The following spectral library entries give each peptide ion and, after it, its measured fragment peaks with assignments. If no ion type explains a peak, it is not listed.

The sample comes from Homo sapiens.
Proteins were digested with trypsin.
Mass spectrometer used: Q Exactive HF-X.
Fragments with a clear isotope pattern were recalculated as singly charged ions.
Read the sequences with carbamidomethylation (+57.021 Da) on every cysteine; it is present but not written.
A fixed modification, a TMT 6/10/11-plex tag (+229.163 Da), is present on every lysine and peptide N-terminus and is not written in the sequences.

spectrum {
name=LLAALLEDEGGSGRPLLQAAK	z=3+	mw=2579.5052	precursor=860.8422
m/z & intensité & attribution \\
230.170 & 999 & whole tag \\
256.166 & 52 & internal LAA \\
315.259 & 245 & a1 \\
343.254 & 543 & b1 \\
376.276 & 453 & y1 \\
428.345 & 41 & a2 \\
447.313 & 199 & y2 \\
456.339 & 339 & b2 \\
518.351 & 144 & y3 \\
523.322 & 35 & internal PLLQA \\
527.375 & 320 & b3 \\
598.413 & 337 & b4 \\
646.410 & 108 & y4 \\
711.497 & 193 & b5 \\
759.494 & 62 & y5 \\
824.583 & 95 & b6 \\
953.626 & 66 & b7 \\
969.630 & 212 & y7 \\
1068.654 & 145 & b8 \\
1512.870 & 525 & y13 \\
1611.890 & 140 & b14 \\
1627.900 & 136 & y14 \\
1870.025 & 109 & y16 \\
2125.182 & 327 & y19 \\
}
Probability: 0.99

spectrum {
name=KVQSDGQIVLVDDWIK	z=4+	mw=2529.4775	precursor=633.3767
m/z & intensité & attribution \\
159.092 & 232 & imm W \\
185.165 & 44 & internal IV-CO \\
213.160 & 35 & internal IV \\
215.103 & 10 & internal VD \\
230.170 & 90 & whole tag \\
274.119 & 14 & internal DW-CO \\
302.114 & 11 & internal DW \\
330.130 & 20 & internal VDD \\
376.276 & 387 & y1 \\
443.214 & 10 & internal LVDD \\
489.360 & 246 & y2 \\
658.413 & 16 & y3-NH3 \\
675.440 & 73 & y3 \\
790.467 & 41 & y4 \\
814.555 & 30 & b3 \\
901.587 & 11 & b4 \\
905.494 & 65 & y5 \\
1004.565 & 20 & y6 \\
1016.615 & 172 & b5 \\
1073.637 & 71 & b6 \\
1117.648 & 14 & y7 \\
1173.701 & 215 & a7 \\
1183.681 & 15 & b7-H2O \\
1201.696 & 999 & b7 \\
1286.785 & 99 & a8 \\
1297.759 & 10 & b8-NH3 \\
1314.780 & 629 & b8 \\
1385.855 & 28 & a9 \\
1396.825 & 14 & b9-NH3 \\
1413.849 & 350 & b9 \\
1526.932 & 63 & b10 \\
1856.051 & 16 & b13 \\
}
Probability: 0.99